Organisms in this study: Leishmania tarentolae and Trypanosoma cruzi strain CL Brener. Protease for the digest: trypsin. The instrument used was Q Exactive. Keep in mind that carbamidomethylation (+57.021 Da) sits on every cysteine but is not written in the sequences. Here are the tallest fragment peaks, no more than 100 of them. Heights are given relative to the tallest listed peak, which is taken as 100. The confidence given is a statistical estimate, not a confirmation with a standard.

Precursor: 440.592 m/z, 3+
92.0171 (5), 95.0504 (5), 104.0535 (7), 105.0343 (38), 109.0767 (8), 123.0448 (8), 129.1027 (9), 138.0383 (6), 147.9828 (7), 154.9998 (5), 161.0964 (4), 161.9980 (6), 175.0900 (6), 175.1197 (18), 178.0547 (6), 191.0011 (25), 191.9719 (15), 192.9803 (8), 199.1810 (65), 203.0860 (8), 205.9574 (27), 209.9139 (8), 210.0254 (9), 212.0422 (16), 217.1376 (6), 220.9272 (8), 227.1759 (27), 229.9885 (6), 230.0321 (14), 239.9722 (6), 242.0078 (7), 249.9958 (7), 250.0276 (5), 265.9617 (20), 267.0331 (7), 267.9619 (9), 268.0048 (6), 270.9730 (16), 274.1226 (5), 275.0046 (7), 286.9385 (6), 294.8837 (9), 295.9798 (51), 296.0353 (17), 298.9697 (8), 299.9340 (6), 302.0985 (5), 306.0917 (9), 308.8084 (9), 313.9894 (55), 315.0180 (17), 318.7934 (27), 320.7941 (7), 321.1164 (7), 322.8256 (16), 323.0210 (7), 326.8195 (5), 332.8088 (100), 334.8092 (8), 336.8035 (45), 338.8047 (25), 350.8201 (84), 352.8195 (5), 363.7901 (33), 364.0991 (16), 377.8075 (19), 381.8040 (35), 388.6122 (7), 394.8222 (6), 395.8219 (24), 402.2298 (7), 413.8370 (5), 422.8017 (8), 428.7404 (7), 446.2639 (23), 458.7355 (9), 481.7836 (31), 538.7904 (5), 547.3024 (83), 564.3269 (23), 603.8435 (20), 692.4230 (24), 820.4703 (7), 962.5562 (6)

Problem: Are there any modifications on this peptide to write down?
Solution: No, none.

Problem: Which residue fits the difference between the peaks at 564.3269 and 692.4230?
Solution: Measured gap 128.0961 versus residue mass 128.0950: a match to lysine (K).

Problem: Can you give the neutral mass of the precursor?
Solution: 1318.754 Da, found by subtracting 1.00728 from the m/z and multiplying the difference by 3.

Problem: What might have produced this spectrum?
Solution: LLMAAQKFNKR
Match confidence: firm

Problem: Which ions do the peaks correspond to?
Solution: 547.3024 [y9^2]; 199.1810 [a2]; 481.7836 [y8^2]; 227.1759 [b2]; 692.4230 [y5]; 446.2639 [y7^2]; 564.3269 [y4]; 603.8435 [y10^2]; 175.1197 [y1]; 104.0535 [imm(M)]; 402.2298 [y6-NH3^2]; 962.5562 [y8]; 538.7904 [y9-NH3^2]; 274.1226 [internal MAA]

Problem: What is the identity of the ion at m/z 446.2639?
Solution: Ion: y7^2. m/z: 446.2639. Corresponds to the last 7 residues (AQKFNKR), charge 2+.

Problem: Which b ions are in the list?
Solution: b2.